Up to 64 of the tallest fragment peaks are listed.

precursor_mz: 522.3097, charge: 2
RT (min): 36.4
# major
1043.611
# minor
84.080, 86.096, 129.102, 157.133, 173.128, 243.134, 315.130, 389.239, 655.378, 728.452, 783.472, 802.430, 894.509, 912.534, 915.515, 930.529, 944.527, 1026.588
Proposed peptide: KLDAQVKEL
Assignment confidence: 0.90
Modifications: none | Precursor mass error: +2.5 ppm | Explained intensity: 85% | Backbone bonds with an ion: 4 of 8 | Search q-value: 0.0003 | Source protein: Dolichyl-diphosphooligosaccharide--protein glycosyltransferase subunit 1 (RPN1, P04843) | Measured neutral mass: 1042.605 Da | Residues the ladder does not order: D3-V6, E8-L9
Peak annotations: y3 389.239; y7 802.430; y8 915.515; b6 655.378; b7 783.472; y2-H2O 243.134; b8-H2O 894.509; parent 1043.611; imm(K-NH3) 84.080; imm(L/I) 86.096

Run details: Origin (species): Homo sapiens. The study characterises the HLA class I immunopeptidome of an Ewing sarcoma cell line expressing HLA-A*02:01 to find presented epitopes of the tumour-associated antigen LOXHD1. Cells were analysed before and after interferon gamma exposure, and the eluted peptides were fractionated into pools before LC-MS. Recorded for this sample: run type: fraction series; strain: SK-N-MC expressing HLA-A*02:01; material: cells; health: Ewing sarcoma; treatment: untreated; extract: HLA class I peptides (bb7.2 immunoprecipitation); fraction: 6. Enzyme field: none; sample not digested. Analysis was carried out on Orbitrap Fusion.